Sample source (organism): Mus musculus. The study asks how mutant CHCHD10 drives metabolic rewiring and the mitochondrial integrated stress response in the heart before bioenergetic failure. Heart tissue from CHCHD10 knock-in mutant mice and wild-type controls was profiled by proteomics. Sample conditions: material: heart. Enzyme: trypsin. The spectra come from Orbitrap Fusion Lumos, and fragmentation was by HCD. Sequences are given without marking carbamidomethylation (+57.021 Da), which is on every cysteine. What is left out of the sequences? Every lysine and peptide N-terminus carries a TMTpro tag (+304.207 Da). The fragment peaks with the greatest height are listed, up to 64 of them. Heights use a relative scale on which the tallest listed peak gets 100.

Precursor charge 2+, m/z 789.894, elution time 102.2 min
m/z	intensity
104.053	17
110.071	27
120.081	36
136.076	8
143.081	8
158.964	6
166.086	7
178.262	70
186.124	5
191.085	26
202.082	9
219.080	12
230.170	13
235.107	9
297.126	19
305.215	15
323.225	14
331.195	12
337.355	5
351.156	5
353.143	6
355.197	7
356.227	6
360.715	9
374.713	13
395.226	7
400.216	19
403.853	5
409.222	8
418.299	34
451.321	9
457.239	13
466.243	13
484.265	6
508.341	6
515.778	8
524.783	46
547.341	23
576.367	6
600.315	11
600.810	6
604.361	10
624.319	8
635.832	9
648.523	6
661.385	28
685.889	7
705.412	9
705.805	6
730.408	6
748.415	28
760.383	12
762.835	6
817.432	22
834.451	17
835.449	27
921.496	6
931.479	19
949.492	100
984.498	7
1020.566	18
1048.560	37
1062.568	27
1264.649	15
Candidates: {"IEGGSSNVFSMF": 0.99}
Calculated monoisotopic mass: 1577.7720 Da
Explained intensity: 52%
Order taken from the database: F9-S10
Assignments: 104.053 -> immonium M | 120.081 -> immonium F | 166.086 -> y1 | 191.085 -> internal SM-CO | 202.082 -> internal SN | 219.080 -> internal SM | 235.107 -> internal FS | 297.126 -> y2 | 305.215 -> whole tag | 418.299 -> b1 | 547.341 -> b2 | 576.367 -> a3 | 604.361 -> b3 | 661.385 -> b4 | 730.408 -> b5-H2O | 748.415 -> b5 | 817.432 -> b6-H2O | 835.449 -> b6 | 921.496 -> a7 | 931.479 -> b7-H2O | 949.492 -> b7 | 1020.566 -> a8 | 1048.560 -> b8 | 1264.649 -> b10-H2O